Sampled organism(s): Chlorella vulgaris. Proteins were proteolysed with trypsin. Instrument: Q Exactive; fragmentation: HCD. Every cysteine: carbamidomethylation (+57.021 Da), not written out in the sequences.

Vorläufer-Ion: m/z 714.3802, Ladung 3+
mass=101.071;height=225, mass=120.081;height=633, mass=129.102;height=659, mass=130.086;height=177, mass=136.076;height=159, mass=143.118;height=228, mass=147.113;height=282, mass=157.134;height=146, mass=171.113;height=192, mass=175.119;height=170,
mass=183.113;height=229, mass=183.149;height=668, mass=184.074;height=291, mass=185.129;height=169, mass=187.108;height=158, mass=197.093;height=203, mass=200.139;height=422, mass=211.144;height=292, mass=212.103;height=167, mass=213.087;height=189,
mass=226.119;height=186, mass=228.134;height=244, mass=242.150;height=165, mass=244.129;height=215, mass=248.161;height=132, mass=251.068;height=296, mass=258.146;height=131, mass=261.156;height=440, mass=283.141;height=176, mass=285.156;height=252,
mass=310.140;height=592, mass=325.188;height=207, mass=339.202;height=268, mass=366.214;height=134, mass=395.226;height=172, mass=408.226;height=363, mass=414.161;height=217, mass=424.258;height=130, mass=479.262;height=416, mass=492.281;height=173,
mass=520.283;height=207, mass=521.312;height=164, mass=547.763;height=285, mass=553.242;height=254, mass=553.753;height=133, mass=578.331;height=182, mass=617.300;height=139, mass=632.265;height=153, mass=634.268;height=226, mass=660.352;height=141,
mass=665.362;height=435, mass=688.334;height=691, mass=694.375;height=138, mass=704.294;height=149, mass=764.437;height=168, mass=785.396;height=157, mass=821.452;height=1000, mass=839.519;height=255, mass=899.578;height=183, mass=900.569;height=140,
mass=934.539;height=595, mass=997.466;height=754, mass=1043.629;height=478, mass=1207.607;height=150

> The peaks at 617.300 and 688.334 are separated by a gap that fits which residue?
Observed 71.034, residue mass 71.037, matched to alanine (A).

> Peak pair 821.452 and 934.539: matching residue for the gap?
The difference is 113.087, which corresponds to leucine or isoleucine (L/I), residue mass 113.084.

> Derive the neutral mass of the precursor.
Applying (m/z − 1.00728) × 3 yields 2140.119 Da.

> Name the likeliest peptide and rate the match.
1. LAGVEM[Oxidation]APPDPILGVSVAFNK - 99%

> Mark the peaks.
imm. F	120.081
y1-H2O	129.102
y1-NH3	130.086
internal-LG-CO	143.118
y1	147.113
a2	157.134
internal-LG	171.113
internal-PI-CO	183.149
b2	185.129
internal-VS	187.108
internal-PI	211.144
internal-PD	213.087
internal-AGV	228.134
b3	242.150
y2-NH3	244.129
internal-SVA	258.146
y2	261.156
internal-PPD	310.140
y3	408.226
y4	479.262
y5	578.331
b6	617.300
y6	665.362
b7	688.334
y7	764.437
b8	785.396
y8	821.452
y9	934.539
b10	997.466
b12	1207.607

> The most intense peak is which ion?
m/z 821.452 is identified as y8, representing the last 8 residues (GVSVAFNK), charge 1+.

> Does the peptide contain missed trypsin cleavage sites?
None present.